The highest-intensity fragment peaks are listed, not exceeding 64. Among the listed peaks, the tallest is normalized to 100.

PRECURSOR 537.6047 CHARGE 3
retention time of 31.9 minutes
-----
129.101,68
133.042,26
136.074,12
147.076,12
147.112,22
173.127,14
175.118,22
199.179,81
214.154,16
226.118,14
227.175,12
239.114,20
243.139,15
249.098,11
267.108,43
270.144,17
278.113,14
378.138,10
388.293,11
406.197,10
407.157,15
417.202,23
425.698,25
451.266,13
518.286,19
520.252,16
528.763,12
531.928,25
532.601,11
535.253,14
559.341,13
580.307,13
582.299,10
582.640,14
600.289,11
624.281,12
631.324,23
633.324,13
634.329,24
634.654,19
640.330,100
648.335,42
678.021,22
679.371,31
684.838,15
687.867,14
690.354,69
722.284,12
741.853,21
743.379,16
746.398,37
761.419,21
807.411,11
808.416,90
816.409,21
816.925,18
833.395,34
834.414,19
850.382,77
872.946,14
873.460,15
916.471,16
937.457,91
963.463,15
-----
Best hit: KNYELLC(cam)GDNTRK
Conf.: secure, 99%
Cleavages seen: 8 of 12 | Residues the ladder does not order: Y3-E4, D9-R12
Ion assignments: 850.382 (y7) | 690.354 (y6) | 129.101 (y1-H2O) | 648.335 (b5) | 133.042 (C(cam) immonium) | 531.928 (precursor-NH3+++) | 425.698 (y7++) | 147.112 (y1) | 741.853 (y12++) | 761.419 (b6) | 407.157 (int(NYE)) | 963.463 (y8) | 684.838 (y11++) | 226.118 (b2-NH3) | 535.253 (b4) | 633.324 (y5) | 136.074 (Y immonium) | 406.197 (int(YEL))

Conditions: Organism of origin: Homo sapiens. Enzymatic digestion was performed using trypsin. MS instrument: Orbitrap Eclipse | fragmentation: HCD.